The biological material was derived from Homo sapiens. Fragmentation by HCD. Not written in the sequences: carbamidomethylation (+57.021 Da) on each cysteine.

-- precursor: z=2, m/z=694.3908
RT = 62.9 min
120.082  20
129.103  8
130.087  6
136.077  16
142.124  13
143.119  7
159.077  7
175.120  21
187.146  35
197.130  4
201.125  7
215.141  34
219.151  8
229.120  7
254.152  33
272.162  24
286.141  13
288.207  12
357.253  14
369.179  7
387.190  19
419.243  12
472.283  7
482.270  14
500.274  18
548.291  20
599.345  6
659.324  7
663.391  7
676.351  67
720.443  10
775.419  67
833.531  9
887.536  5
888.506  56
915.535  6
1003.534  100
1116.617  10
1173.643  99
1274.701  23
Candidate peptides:
1) ITGLDLVQEMIR, 99%
Molecular formula: C60H106N16O19S
Theoretical neutral mass: 1386.7541 Da
Precursor mass error: +9.3 ppm
Share of listed intensity explained: 81%
Bond coverage: 10 of 11
Protein's organism: Homo sapiens
Order not fixed by the main ion series: I1-T2
Ion assignments:
- 159.077: internal TG
- 175.120: y1
- 187.146: a2
- 197.130: b2-18
- 201.125: internal LD-28
- 215.141: b2
- 229.120: internal LD
- 254.152: b3-18
- 272.162: b3
- 286.141: internal GLD
- 288.207: y2
- 387.190: internal TGLD
- 419.243: y3
- 472.283: a5
- 482.270: b5-18
- 500.274: b5
- 548.291: y4
- 659.324: y5-17
- 676.351: y5
- 775.419: y6
- 888.506: y7
- 1003.534: y8
- 1116.617: y9
- 1173.643: y10